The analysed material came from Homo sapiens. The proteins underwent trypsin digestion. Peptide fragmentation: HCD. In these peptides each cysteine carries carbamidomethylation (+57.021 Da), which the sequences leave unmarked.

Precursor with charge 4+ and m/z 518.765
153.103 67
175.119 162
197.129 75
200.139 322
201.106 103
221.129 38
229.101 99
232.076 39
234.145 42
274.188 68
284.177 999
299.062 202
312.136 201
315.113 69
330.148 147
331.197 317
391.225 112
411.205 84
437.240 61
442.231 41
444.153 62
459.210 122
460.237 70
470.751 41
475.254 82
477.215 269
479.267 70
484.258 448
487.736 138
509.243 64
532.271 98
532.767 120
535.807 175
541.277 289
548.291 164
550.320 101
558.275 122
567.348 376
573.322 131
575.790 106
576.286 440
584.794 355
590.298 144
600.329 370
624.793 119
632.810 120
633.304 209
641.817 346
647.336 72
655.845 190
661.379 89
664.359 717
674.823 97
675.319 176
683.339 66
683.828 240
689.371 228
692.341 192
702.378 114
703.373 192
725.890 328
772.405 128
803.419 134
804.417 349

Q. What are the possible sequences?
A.
1. VPMTFITNSNGEVDHRVR 0.98

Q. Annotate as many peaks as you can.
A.
175.119 y1
274.188 y2
567.348 y4
284.177 y4^2
391.225 y6^2
484.258 y8^2
541.277 y9^2
584.794 y10^2
641.817 y11^2
692.341 y12^2
197.129 b2
576.286 b5
689.371 b6
550.320 y4-17
664.359 y5-18
475.254 y8-18^2
532.271 y9-18^2
532.767 y9-17^2
575.790 y10-18^2
632.810 y11-18^2
683.339 y12-18^2
683.828 y12-17^2
411.205 b4-18
558.275 b5-18
772.405 b7-18
548.291 a5
661.379 a6
201.106 internal PM-28
229.101 internal PM
312.136 internal PMT-18
330.148 internal PMT
477.215 internal PMTF
590.298 internal PMTFI

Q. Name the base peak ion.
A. m/z 284.177 is labelled y4^2, which refers to the last 4 residues (HRVR), charge 2+.

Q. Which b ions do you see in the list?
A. b2, b5 and b6.

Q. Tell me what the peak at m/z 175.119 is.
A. The m/z 175.119 peak is y1, meaning the last residue (R), charge 1+.